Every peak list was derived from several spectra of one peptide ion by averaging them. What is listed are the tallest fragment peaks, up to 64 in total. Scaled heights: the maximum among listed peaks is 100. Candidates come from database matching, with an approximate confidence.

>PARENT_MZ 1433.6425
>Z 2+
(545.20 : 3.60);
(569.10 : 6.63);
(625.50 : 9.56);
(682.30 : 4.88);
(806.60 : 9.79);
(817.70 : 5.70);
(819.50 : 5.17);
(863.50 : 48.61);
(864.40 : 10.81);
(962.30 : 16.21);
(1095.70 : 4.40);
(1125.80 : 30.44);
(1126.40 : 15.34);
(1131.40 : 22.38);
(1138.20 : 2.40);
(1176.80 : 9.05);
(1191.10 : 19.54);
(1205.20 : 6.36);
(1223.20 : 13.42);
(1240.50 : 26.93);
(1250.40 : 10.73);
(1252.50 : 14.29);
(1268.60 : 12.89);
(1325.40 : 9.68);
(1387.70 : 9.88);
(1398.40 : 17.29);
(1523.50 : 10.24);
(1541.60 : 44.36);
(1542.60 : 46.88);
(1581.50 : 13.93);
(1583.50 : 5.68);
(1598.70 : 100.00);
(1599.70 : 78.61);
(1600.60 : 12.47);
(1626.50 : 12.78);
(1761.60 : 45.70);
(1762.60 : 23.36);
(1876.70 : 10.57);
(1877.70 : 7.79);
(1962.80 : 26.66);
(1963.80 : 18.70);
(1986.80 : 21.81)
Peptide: ADGMLVGPYSNYGPGFDYVGGTGWNSGK
Conf.: fairly high, 90%
Modifications: none
Monoisotopic mass: 2865.2704 Da
Bonds covered: 11 of 27
Peaks accounted for: y8 806.60; y9 863.50; y10 962.30; y11 1125.80; y12 1240.50; y13 1387.70; y15 1541.60; y16 1598.70; y17 1761.60; y19 1962.80; y27++ 1398.40; b12 1268.60; b13 1325.40; b16 1626.50; y15-H2O 1523.50; y16-NH3 1581.50; y22-H2O++ 1131.40; b6-H2O 569.10; b12-H2O 1250.40; b19-NH3 1986.80; a18 1876.70; y9 iso1 864.40; y15 iso1 1542.60; y16 iso1 1599.70; y17 iso1 1762.60; y19 iso1 1963.80

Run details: organism=Escherichia coli. Fragmentation mode: CID. Fragment masses are of low resolution, good to about 0.5 m/z.